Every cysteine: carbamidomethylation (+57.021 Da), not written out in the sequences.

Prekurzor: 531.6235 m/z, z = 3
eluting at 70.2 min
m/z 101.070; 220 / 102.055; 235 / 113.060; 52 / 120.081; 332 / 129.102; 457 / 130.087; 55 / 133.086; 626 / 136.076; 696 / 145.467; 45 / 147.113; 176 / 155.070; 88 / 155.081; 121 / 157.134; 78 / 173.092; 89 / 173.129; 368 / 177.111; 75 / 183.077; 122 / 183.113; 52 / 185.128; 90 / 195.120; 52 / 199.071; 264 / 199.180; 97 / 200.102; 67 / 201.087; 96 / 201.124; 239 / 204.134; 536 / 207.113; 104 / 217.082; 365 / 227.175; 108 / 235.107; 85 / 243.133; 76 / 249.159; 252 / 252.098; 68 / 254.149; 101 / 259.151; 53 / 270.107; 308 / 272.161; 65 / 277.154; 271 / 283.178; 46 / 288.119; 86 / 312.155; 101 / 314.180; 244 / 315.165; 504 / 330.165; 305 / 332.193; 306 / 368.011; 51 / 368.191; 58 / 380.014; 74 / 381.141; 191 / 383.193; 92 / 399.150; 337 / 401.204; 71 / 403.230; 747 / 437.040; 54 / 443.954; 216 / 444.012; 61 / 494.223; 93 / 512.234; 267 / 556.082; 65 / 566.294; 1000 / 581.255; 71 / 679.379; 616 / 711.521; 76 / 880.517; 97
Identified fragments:
101.070: immonium Q
102.055: a1
129.102: y1-H2O
130.087: y1-NH3
136.076: immonium Y
147.113: y1
157.134: LA-CO internal
173.092: a2
173.129: SI-CO internal
183.077: b2-H2O
183.113: SI-H2O internal
185.128: LA internal
199.071: SE-H2O internal
199.180: LL-CO internal
200.102: AQ internal
201.087: b2
201.124: SI internal
204.134: y2
207.113: YA-CO internal
217.082: SE internal
227.175: LL internal
235.107: YA internal
243.133: EL internal
249.159: LY-CO internal
254.149: LAS-H2O internal
270.107: b3-H2O
272.161: LAS internal
277.154: LY internal
288.119: b3
312.155: SEL-H2O internal
314.180: y3-H2O
315.165: y3-NH3
330.165: SEL internal
332.193: y3
399.150: b4-H2O
401.204: ASEL internal
403.230: y4
512.234: b5-H2O
566.294: y5
679.379: y6
Possible peptides:
1. EASELLASILYAQGK | 0.99
Chemical formula: C71H117N17O24 | Protein match: Tetratricopeptide repeat protein (FUT82_15070, A0A0B7GWD4) | Neutral mass: 1591.849 Da

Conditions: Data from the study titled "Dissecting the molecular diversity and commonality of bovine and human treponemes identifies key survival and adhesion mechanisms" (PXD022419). Sample conditions: material: cell pellet. Peptides were generated by digestion with trypsin. Analysis was carried out on Q Exactive.